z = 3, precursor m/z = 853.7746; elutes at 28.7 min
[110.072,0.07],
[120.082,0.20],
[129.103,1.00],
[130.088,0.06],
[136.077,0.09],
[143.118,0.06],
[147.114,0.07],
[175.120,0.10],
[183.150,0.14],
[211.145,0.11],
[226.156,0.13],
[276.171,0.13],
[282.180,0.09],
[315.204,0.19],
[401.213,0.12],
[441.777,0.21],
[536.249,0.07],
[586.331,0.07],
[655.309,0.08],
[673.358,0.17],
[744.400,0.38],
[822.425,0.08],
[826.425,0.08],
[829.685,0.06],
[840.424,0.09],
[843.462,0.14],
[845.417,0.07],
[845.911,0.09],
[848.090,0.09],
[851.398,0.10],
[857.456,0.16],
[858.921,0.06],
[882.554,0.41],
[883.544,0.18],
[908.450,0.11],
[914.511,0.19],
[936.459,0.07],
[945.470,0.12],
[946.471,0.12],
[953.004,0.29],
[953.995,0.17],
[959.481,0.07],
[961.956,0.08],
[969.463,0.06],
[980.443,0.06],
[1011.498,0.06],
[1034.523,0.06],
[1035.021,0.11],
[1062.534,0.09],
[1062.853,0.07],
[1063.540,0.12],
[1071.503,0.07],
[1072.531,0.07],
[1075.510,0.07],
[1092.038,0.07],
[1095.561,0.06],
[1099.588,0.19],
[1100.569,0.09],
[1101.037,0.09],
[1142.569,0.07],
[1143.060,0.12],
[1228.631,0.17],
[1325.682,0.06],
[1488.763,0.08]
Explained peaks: y1 at 175.120, y3 at 401.213, y5 at 586.331, y6 at 673.358, y7 at 744.400, y8 at 843.462, y9 at 914.511, y11 at 1099.588, y12 at 1228.631, y14 at 1488.763, y15^2 at 826.425, y18^2 at 953.004, y19^2 at 1034.523, y20^2 at 1092.038, y21^2 at 1142.569, b2 at 276.171, b5 at 655.309, b8 at 908.450, b9 at 1071.503, b15^2 at 858.921, precursor-NH3^3 at 848.090, F immonium at 120.082, Y immonium at 136.077, y19^2+i at 1035.021
Putative peptide: FKTDYPGVYFIEGQAVASGKPER
How sure: 99%
Chemical formula: C118H175N29O35
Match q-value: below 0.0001
Protein: Integrase (C3Y92_02500, A0A4P6HI33)
Protein positions: 7-29
Observed mass: 2558.302 Da

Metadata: Digestion enzyme: trypsin. MS/MS on Orbitrap Exploris 480, fragmentation by HCD.